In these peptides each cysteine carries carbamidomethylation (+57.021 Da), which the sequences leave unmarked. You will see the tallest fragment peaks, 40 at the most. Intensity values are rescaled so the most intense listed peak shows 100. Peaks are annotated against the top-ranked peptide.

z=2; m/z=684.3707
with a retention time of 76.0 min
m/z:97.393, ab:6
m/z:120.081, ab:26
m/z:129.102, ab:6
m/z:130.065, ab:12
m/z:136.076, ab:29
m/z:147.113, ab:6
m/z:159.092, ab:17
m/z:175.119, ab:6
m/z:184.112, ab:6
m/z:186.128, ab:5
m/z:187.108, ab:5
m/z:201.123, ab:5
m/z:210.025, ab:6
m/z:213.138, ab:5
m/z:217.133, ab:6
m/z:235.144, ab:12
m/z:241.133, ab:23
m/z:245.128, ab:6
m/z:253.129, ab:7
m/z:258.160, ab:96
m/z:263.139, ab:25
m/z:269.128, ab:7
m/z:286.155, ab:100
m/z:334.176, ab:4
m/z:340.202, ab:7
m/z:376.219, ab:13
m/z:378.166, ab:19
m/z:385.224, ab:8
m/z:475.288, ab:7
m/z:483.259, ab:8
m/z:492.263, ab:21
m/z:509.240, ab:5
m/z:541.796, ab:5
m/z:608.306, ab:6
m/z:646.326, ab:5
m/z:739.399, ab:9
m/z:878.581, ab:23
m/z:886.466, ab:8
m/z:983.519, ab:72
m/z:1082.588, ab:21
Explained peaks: 147.113 -> y(1), 376.219 -> y(4), 475.288 -> y(5), 739.399 -> y(7), 886.466 -> y(8), 983.519 -> y(9), 492.263 -> y(9)(2+), 1082.588 -> y(10), 541.796 -> y(10)(2+), 286.155 -> b(2), 385.224 -> b(3), 129.102 -> y(1)-H2O, 201.123 -> y(2)-NH3, 483.259 -> y(9)-H2O(2+), 258.160 -> a(2), 217.133 -> internal PF-CO, 235.144 -> internal YV-CO, 245.128 -> internal PF, 263.139 -> internal YV, 509.240 -> internal PFTY, 608.306 -> internal PFTYV, 120.081 -> imm(F), 136.076 -> imm(Y), 159.092 -> imm(W)
Candidate: WVVPFTYVTGAK
Reliability: very high
Mods: none; Elemental formula: C68H98N14O16; Calculated mass: 1366.7285 Da; Cleavages seen: 7 of 11; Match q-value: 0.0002

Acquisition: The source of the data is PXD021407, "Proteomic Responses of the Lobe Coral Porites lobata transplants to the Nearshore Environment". The origin of the sample is Porites lobata. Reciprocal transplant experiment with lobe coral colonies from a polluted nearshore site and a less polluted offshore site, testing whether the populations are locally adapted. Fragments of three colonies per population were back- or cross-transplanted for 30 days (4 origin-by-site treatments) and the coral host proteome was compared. Experimental condition: material: coral fragment; extract: host S9 post-mitochondrial protein fraction, tryptic digest. Peptides were generated by digestion with trypsin. Precursors were fragmented using HCD; instrument: Q Exactive.